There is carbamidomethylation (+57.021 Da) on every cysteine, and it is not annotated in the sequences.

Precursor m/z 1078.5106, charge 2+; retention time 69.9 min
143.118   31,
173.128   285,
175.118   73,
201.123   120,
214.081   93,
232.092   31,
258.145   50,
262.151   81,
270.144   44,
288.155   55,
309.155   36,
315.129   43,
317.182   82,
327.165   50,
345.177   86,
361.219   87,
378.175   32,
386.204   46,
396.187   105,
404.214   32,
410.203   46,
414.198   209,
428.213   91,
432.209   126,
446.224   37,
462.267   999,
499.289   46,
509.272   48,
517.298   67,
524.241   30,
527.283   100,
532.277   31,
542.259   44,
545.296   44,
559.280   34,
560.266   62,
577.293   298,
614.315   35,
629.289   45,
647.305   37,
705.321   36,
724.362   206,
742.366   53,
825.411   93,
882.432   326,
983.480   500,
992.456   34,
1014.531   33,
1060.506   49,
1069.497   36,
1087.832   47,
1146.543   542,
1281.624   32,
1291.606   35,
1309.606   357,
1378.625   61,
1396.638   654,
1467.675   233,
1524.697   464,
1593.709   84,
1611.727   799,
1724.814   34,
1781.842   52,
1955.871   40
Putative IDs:
1. TVSSGISGASYYTGTFN(deam)TVSR	99%
Calculated monoisotopic mass: 2155.0069 Da
Precursor error: -0.1 ppm
Bonds covered: 19 of 20
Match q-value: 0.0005
Species: Pisum sativum
Observed mass: 2155.007 Da
Labelled peaks:
ion	m/z
y4	462.267
y15	1611.727
y12	1396.638
y10	1146.543
y9	983.480
y14	1524.697
y11	1309.606
y8	882.432
y5	577.293
a2	173.128
y13	1467.675
b5-H2O	414.198
y6	724.362
b5	432.209
b2	201.123
b6-H2O	527.283
y7	825.411
int(SSG-H2O)	214.081
y3	361.219
int(SSGI)	345.177
y15-H2O	1593.709
y2	262.151
y1	175.118
a6	517.298
y5-NH3	560.266
y12-H2O	1378.625
b3	288.155
b9-H2O	742.366
y17	1781.842
int(SGI)	258.145
b6	545.296
b3-H2O	270.144
precursor-H2O^2+	1069.497
b7-H2O	614.315
y11-H2O	1291.606
y16	1724.814
y5-H2O	559.280
a5	404.214
int(SSG)	232.092

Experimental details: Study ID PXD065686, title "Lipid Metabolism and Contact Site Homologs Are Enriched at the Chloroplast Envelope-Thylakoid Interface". Sample source (organism): Lathyrus oleraceus. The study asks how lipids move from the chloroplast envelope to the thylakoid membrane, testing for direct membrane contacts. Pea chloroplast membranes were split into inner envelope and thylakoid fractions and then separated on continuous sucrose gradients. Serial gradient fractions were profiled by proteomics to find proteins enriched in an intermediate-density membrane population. Conditions of this sample: material: chloroplast membrane fraction; extract: sucrose gradient membrane fraction, in-gel tryptic digest. Peptides were produced with trypsin as the protease. The instrument was Orbitrap Eclipse.